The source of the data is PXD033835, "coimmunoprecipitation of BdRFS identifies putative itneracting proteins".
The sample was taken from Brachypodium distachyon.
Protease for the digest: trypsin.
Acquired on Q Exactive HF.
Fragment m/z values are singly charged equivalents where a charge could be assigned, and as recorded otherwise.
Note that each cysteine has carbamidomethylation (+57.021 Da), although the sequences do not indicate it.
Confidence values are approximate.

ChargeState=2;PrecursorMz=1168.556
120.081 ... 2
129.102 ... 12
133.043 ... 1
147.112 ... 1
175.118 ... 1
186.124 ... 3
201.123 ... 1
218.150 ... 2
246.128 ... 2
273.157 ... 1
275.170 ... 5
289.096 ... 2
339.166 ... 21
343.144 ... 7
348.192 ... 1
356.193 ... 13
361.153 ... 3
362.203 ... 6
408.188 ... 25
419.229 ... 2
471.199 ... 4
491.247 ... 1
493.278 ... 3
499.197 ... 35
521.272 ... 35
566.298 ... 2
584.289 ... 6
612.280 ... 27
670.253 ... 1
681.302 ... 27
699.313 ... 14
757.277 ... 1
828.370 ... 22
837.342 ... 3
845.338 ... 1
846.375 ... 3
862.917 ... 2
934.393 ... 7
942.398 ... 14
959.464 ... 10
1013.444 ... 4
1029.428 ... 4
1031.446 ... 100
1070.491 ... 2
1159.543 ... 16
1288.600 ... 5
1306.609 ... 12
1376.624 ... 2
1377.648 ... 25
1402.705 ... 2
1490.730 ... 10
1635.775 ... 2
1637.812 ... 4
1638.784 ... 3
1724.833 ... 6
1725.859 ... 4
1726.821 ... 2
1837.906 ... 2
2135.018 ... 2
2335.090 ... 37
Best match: [Gln->pyro-Glu]-QVQCISFIAFKPPGCEESGKA (confident)
Formula: C103H158N26O32S2
Cleavages seen: 15 of 20
Neutral mass: 2335.097 Da
Stretches of unproven order: Q1-Q3, G14-E16, K20-A21
Assigned peaks: y2 = 218.150, y3 = 275.170, y4 = 362.203, y5 = 491.247, y8 = 837.342, y9 = 934.393, y10 = 1031.446, y11 = 1159.543, y12 = 1306.609, y13 = 1377.648, y14 = 1490.730, y15 = 1637.812, y16 = 1724.833, y16++ = 862.917, y17 = 1837.906, b3 = 339.166, b4 = 499.197, b5 = 612.280, b6 = 699.313, b7 = 846.375, b8 = 959.464, y2-NH3 = 201.123, y10-H2O = 1013.444, y12-H2O = 1288.600, b6-H2O = 681.302, b7-H2O = 828.370, a4 = 471.199, a5 = 584.289, internal GK = 186.124, internal SGK = 273.157, internal QC = 289.096, internal CIS-H2O = 343.144, internal ISF = 348.192, internal CIS = 361.153, internal SFIA = 419.229, internal PPGCEE = 670.253, imm(F) = 120.081, imm(C(cam)) = 133.043